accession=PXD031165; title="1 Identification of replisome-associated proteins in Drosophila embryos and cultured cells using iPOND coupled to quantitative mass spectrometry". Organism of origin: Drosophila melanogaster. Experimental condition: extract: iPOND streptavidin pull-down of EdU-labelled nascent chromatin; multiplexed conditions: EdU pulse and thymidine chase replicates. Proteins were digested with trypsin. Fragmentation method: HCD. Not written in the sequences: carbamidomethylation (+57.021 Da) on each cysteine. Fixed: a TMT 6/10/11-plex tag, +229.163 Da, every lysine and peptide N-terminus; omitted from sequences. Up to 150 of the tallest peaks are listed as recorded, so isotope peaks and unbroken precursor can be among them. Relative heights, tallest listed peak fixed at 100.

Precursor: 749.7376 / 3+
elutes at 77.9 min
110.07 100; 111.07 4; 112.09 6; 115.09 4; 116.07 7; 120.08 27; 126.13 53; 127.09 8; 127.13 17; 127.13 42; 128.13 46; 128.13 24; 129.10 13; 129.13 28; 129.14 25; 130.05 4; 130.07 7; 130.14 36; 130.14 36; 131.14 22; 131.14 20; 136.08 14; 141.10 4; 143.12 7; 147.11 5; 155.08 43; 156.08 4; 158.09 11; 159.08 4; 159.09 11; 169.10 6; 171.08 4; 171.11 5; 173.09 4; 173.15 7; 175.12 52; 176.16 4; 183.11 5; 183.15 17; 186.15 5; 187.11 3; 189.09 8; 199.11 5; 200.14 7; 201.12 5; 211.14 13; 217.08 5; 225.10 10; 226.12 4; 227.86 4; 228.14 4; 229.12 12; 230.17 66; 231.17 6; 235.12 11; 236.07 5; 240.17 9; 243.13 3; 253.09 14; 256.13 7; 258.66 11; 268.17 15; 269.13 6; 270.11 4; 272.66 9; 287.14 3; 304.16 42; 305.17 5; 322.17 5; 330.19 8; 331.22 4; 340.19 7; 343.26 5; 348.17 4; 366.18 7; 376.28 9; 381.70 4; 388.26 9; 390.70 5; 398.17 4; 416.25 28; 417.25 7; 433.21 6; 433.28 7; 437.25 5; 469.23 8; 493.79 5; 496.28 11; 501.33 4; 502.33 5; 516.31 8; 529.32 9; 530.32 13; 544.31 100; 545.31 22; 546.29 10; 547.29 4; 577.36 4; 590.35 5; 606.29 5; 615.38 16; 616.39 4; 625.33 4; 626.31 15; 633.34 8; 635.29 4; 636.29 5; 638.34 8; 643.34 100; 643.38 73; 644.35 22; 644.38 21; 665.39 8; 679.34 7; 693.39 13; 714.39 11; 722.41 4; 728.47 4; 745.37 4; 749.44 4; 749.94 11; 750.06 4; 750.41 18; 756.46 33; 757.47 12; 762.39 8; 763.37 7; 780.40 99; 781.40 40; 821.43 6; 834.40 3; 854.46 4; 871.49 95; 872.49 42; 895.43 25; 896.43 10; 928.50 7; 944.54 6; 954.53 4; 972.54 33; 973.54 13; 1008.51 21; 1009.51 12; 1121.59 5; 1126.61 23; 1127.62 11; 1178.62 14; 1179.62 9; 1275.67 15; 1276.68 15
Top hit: WQVIDTPGILDHPLEER (confidence 99%)
Molecular formula: C99[13C]4H160N25[15N]O30; Backbone bonds with an ion: 16 of 16; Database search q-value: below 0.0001; Order not shown by the fragments: none
Annotation: 643.34 y5+, 544.31 b2+, 110.07 imm H, 780.40 y6+, 871.49 b5+, 643.38 b3+, 230.17 intact tag, 126.13 reporter ion, 175.12 y1+, 128.13 reporter ion, 155.08 internal-PG, 872.49 b5+ isotope, 127.13 reporter ion, 304.16 y2+, 781.40 y6+ isotope, 130.14 reporter ion, 130.14 reporter ion, 972.54 b6+, 756.46 b4+, 129.13 reporter ion, 416.25 b1+, 895.43 y7+, 129.14 reporter ion, 128.13 reporter ion, 1126.61 b8+, 545.31 b2+ isotope, 131.14 reporter ion, 644.35 y5+ isotope, 1008.51 y8+, 644.38 b3+ isotope, 131.14 reporter ion, 127.13 reporter ion, 183.15 internal-PL-CO, 615.38 a3+, 1275.67 y11+, 268.17 internal-PGI, 1276.68 y11+ isotope, 626.31 y5-NH3+, 1178.62 y10+, 253.09 internal-DH, 973.54 b6+ isotope, 211.14 internal-PL, 757.47 b4+ isotope, 229.12 internal-ID, 1009.51 y8+ isotope, 1127.62 b8+ isotope, 159.09 imm W, 158.09 y1-NH3+, 235.12 internal-HP, 496.28 internal-PGILD, 896.43 y7+ isotope, 546.29 y4+, 225.10 internal-DH-CO, 1179.62 y10+ isotope, 388.26 a1+, 516.31 a2+, 638.34 y11++, 762.39 y6-H2O+, 469.23 internal-PLEE, 127.09 internal-PG-CO, 633.34 internal-PGILDH, 189.09 internal-DT-CO, 200.14 internal-QV-CO, 366.18 internal-LDH, 256.13 internal-TPG, 417.25 b1+ isotope, 143.12 internal-GI-CO, 763.37 y6-NH3+, 340.19 internal-PLE, 433.21 y3+, 944.54 a6+, 112.09 imm R-NH3, 231.17 intact tag isotope, 1121.59 y9+, 201.12 internal-ID-CO, 199.11 internal-TP, 217.08 internal-DT, 322.17 y5++, 390.70 y6++, 305.17 y2+ isotope, 171.11 internal-GI, 728.47 a4+, 111.07 imm H isotope, 228.14 internal-QV, 954.53 b6-H2O+, 616.39 a3+ isotope, 381.70 y6-H2O++, 625.33 y5-H2O+, 854.46 b5-NH3+, 547.29 y4+ isotope, 243.13 internal-LE, 287.14 y2-NH3+